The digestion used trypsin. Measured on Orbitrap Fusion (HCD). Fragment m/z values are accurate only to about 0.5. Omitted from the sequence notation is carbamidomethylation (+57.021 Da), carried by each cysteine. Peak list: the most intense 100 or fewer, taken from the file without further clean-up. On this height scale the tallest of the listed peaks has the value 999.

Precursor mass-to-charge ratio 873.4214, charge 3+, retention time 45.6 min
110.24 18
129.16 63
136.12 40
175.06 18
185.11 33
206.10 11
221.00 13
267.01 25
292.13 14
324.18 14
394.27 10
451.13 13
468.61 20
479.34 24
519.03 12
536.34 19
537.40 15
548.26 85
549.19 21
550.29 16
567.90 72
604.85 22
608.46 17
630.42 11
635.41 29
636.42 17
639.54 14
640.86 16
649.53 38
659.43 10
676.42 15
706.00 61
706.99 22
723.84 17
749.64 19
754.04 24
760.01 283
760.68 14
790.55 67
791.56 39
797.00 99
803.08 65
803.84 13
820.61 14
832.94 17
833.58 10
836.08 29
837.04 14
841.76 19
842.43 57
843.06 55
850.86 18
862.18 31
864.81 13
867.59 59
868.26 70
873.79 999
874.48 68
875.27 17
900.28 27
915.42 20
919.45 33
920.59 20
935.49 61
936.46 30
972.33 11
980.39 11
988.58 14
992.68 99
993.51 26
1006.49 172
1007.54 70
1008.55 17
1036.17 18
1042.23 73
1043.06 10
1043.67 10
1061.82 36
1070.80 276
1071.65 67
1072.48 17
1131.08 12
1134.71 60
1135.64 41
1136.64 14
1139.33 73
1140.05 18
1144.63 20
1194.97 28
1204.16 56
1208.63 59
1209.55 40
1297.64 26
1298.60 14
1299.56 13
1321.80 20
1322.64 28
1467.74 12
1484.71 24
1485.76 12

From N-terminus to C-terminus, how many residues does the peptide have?
Its length is 23 residues.

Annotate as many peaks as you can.
175.06 = y1 +R, 548.26 = y4 +PFE, 676.42 = y5 +Q, 790.55 = y6 +N, 919.45 = y7 +E, 1006.49 = y8 +S, 1134.71 = y9 +K, 567.90 = y9(2+), 1297.64 = y10 +Y, 649.53 = y10(2+), 706.00 = y11(2+) +L, 842.43 = y14(2+) +TGD, 900.28 = y15(2+) +D, 992.68 = y17(2+) +NA, 1042.23 = y18(2+) +V, 1070.80 = y19(2+) +G, 1139.33 = y20(2+) +H, 760.01 = y20(3+), 803.08 = y21(3+) +E, 836.08 = y22(3+) +V, 479.34 = b4, 536.34 = b5 +G, 635.41 = b6 +V, 820.61 = b8 +NA, 1208.63 = b12, 604.85 = b12(2+), 1321.80 = b13 +L, 1484.71 = b14 +Y, 1036.17 = b19(2+), 659.43 = y5-NH3, 988.58 = y8-H2O, 797.00 = y21-H2O(3+), 324.18 = b3-H2O, 1467.74 = b14-NH3, 867.59 = precursor-H2O(3+), 110.24 = immonium H, 136.12 = immonium Y, 549.19 = y4 iso1, 791.56 = y6 iso1, 920.59 = y7 iso1, 1007.54 = y8 iso1, 1135.64 = y9 iso1, 1209.55 = b12 iso1, 1298.60 = y10 iso1, 1485.76 = b14 iso1

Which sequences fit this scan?
LVEHGVNADTGDLYKSENQPFER (firm)

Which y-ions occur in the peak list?
y1, y4, y5, y6, y7, y8, y9, y10, y11, y14, y15, y17, y18, y19, y20, y21 and y22.

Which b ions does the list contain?
b4, b5, b6, b8, b12, b13, b14 and b19.

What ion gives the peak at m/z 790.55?
Peak at m/z 790.55, assigned y6: the last 6 residues (NQPFER), charge 1+.

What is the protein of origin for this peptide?
PepSY domain-containing protein (KEC54_22350, A0AAX3WCC1), residues 112 to 134 (shared; other genes: 2).